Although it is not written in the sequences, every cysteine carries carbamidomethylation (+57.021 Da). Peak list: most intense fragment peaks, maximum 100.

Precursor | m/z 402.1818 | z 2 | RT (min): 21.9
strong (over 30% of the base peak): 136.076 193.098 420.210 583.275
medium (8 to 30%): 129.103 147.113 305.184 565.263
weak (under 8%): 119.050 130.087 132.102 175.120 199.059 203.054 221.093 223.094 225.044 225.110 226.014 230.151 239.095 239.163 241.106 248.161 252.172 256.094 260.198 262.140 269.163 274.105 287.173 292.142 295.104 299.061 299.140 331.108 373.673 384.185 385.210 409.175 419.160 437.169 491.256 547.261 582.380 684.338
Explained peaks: 147.11 = y1 +K | 248.16 = y2 +T | 305.18 = y3 +G | 420.21 = y4 +N[+0.9840] | 583.28 = y5 +Y | 292.14 = y5 2+ | 373.67 = y6 2+ +Y | 221.09 = b2 +GY | 129.10 = y1-H2O | 130.09 = y1-NH3 | 230.15 = y2-H2O | 287.17 = y3-H2O | 565.26 = y5-H2O | 193.10 = a2 | 256.09 = N[+0.9840]GT-H2O internal | 274.11 = N[+0.9840]GT internal | 437.17 = YN[+0.9840]GT internal | 136.08 = imm. Y
Proposed peptides:
1. GYYN[+0.9840]GTK	very high
Mods: deamidation on N4 | Calculated mass: 802.3497 Da | Protein's organism: Homo sapiens | Precursor neutral mass: 802.349 Da | Residues the ladder does not order: none

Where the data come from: The specimen is from Homo sapiens. Proteins were proteolysed with trypsin. The experiment used HCD for fragmentation.